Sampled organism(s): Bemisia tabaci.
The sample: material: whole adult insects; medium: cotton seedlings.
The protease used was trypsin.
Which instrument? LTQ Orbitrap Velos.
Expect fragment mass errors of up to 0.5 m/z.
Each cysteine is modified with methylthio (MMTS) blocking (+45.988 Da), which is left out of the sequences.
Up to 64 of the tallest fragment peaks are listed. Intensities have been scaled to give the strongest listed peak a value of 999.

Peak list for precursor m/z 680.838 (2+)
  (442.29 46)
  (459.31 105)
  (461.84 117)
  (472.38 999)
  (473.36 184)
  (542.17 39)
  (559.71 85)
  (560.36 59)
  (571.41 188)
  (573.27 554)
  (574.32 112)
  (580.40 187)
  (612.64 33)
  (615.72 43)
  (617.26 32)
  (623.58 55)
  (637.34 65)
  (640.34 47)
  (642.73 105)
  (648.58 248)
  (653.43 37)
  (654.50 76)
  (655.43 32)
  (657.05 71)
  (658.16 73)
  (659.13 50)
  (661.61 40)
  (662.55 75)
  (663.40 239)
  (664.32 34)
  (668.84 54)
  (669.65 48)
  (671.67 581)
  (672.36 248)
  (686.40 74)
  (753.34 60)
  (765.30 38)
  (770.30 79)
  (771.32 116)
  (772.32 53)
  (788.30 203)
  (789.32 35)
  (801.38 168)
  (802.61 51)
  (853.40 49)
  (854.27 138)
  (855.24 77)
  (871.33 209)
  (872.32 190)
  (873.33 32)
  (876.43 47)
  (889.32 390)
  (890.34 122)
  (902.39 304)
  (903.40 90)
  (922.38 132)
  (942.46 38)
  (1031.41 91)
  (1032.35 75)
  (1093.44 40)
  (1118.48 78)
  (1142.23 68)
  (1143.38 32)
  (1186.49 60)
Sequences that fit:
#1 SNQETDLTPTVR	99%
Matched intensity: 64%
Bonds covered: 9 of 11
Source protein: D-beta-hydroxybutyrate dehydrogenase, mitochondrial (BEMITA_LOCUS3907, A0A9P0A4V2)
Position in protein: 313-324
Order not fixed by the main ion series: P9-V11
Marked peaks: {"459.31": "b4", "472.38": "y4", "473.36": "y4 13C", "542.17": "b5-H2O", "571.41": "y10-H2O^2", "573.27": "y5", "574.32": "y5 13C", "580.40": "y10^2", "637.34": "y11^2", "658.16": "b6-NH3", "671.67": "parent-H2O^2", "686.40": "y6", "770.30": "b7-H2O", "771.32": "b7-NH3", "772.32": "b7-NH3 13C", "788.30": "b7", "789.32": "b7 13C", "801.38": "y7", "871.33": "b8-H2O", "889.32": "b8", "890.34": "b8 13C", "902.39": "y8", "903.40": "y8 13C", "1031.41": "y9", "1032.35": "y9 13C", "1186.49": "b11"}